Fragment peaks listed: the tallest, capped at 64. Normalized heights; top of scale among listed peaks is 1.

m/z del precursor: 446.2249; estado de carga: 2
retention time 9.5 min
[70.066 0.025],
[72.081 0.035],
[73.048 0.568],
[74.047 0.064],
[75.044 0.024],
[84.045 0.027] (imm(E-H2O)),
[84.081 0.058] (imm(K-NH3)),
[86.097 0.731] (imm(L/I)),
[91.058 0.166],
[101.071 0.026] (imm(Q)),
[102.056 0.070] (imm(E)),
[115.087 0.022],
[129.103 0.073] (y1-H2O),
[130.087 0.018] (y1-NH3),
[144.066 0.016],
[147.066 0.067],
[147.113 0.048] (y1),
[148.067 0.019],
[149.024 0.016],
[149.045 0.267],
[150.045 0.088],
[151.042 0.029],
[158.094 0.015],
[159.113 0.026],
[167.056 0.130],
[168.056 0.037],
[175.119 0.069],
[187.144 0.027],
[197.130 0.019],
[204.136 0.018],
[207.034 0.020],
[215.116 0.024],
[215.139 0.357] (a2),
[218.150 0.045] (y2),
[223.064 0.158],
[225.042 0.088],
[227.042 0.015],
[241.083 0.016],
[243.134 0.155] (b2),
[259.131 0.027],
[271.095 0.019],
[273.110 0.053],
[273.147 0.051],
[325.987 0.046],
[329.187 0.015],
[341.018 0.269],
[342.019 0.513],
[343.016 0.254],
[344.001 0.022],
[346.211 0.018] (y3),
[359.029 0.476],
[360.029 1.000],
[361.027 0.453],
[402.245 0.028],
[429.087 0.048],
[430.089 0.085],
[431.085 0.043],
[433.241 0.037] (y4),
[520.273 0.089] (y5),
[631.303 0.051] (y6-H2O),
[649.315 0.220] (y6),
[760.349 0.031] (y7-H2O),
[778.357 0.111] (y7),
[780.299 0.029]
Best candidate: LEESSQAK, 99%
PTMs: none; Chemical formula: C36H62N10O16; Precursor error: +0.8 ppm; Explained intensity: 28%; Bond coverage: 7 of 7; From protein: Serine/threonine-protein kinase MRCK gamma (CDC42BPG, Q6DT37); Location: 579-586; Organism: Homo sapiens

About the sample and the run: The material is from Homo sapiens. Experimental condition: treatment: bait: biotinylated LINC00955 RNA probe. The enzyme used for digestion was trypsin. Tandem mass spectra were obtained on Q Exactive HF by means of HCD fragmentation.